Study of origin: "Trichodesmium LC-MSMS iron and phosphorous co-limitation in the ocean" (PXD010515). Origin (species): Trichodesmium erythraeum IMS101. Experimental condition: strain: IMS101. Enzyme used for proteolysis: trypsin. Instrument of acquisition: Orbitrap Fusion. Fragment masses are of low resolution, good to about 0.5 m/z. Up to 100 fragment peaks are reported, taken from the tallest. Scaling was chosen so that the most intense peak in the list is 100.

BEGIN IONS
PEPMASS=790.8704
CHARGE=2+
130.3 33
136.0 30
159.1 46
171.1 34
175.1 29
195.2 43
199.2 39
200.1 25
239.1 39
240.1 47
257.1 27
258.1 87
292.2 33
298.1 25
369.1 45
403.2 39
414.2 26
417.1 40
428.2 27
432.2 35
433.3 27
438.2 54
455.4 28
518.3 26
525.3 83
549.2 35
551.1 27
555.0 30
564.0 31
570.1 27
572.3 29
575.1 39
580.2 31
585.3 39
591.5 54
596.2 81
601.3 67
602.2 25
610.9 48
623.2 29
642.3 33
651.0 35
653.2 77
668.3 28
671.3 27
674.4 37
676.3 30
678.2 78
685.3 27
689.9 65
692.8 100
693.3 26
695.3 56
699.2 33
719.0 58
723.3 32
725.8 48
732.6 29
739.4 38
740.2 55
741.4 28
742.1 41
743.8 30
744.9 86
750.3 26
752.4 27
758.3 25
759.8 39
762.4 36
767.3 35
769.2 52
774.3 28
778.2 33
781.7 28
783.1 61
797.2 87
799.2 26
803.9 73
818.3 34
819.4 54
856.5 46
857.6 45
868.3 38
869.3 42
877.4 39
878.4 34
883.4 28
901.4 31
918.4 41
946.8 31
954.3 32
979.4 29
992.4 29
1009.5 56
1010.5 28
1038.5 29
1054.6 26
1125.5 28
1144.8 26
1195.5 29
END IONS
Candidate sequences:
#1 QQEWDQAVASYQK: 99%
Modifications: none
Molecular formula: C69H101N19O24
Share of listed intensity explained: 18%
From protein: Sulfotransferase (Tery_2859, Q110P1)
Location: 89-101
Labelled peaks:
136.0	Imm-Y
159.1	Imm-W
239.1	b2-H2O
240.1	b2-NH3
257.1	b2
369.1	b3-NH3
438.2	y3
525.3	y4
572.3	b4
596.2	y5
695.3	y6
781.7	precursor-H2O++
1009.5	y9
1010.5	y9 13C
1038.5	b9-H2O
1125.5	b10-H2O
1195.5	y10